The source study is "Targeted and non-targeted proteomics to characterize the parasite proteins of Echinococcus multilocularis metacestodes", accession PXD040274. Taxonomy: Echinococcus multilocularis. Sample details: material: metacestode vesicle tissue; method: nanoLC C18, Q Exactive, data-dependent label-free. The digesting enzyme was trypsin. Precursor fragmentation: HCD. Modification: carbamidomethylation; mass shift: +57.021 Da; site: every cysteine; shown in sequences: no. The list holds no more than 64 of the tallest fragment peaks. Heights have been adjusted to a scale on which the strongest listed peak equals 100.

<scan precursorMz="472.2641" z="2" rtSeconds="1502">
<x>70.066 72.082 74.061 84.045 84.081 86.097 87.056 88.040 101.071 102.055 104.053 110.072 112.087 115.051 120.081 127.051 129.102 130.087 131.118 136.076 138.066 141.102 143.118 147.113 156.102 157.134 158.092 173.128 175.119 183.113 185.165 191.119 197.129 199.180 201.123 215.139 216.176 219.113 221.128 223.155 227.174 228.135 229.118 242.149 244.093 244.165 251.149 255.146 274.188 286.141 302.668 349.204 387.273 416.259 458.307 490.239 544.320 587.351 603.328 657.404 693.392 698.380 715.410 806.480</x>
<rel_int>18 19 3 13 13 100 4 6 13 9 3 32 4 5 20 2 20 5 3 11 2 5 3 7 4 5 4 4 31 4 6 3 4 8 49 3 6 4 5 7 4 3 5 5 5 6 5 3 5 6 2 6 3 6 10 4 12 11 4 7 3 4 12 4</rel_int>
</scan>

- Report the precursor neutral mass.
  That works out to 942.514 Da: (m/z − 1.00728) × 2.

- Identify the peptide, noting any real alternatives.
  DIQEALVR
Posterior probability: 99%
Next best: n/a

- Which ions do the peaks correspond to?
  - y1, 175.12
- y2, 274.19
- y3, 387.27
- y4, 458.31
- y5, 587.35
- y6, 715.41
- b2, 229.12
- y1-17, 158.09
- y6-17, 698.38
- y6-18^2+, 349.20
- a1, 88.04
- a2, 201.12
- int(IQ), 242.15
- imm V, 72.08
- imm E-18, 84.05
- imm L/I, 86.10
- imm Q, 101.07
- imm E, 102.06
- imm R-17, 112.09

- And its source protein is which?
  Ufm1 specific protease 2 (A0A068Y8E8), residues 303 to 310.

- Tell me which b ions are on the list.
  b2.

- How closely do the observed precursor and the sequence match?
  Since the calculated m/z is 472.2640, the error works out to +0.2 ppm.